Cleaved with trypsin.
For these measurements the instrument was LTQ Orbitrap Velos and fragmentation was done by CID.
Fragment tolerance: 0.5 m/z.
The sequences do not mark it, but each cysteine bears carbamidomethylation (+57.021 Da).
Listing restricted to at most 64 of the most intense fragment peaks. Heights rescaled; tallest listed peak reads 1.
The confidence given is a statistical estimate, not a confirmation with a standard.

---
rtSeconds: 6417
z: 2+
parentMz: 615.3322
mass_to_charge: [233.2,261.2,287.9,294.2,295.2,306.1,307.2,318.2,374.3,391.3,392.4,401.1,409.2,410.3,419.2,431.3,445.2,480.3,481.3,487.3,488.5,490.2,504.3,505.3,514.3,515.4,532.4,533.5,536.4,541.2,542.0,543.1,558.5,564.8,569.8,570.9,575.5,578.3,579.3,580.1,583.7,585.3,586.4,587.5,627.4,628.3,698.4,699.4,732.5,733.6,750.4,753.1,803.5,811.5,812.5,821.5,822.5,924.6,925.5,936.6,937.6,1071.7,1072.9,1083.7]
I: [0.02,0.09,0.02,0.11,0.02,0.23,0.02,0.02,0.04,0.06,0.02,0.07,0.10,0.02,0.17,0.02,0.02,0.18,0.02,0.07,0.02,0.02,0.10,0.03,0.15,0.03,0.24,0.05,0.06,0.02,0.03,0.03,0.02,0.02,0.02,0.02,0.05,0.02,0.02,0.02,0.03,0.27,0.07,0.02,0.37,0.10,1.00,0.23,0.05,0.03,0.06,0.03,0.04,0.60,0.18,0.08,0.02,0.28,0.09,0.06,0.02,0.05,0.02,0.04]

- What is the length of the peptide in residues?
  A total of 11 residues.

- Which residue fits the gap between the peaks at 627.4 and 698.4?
  With a residue mass of 71.0, alanine (A) matches the gap of 71.0.

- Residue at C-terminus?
  K, that is, lysine.

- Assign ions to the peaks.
  294.2 is y2, 306.1 is b3, 409.2 is y3, 410.3 is y3 M+1, 419.2 is b4, 480.3 is y4, 481.3 is y4 M+1, 504.3 is a5, 514.3 is b5-H2O, 515.4 is b5-H2O M+1, 532.4 is b5, 533.5 is b5 M+1, 536.4 is y9^2, 575.5 is a6, 585.3 is b6-H2O, 627.4 is y5, 628.3 is y5 M+1, 698.4 is y6, 699.4 is y6 M+1, 732.5 is b7-H2O, 733.6 is b7-H2O M+1, 750.4 is b7, 803.5 is b8-H2O, 811.5 is y7, 812.5 is y7 M+1, 821.5 is b8, 822.5 is b8 M+1, 924.6 is y8, 925.5 is y8 M+1, 936.6 is b9, 937.6 is b9 M+1, 1071.7 is y9, 1072.9 is y9 M+1, 1083.7 is b10

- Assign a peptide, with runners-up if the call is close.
  TGFLLAFADFK 0.99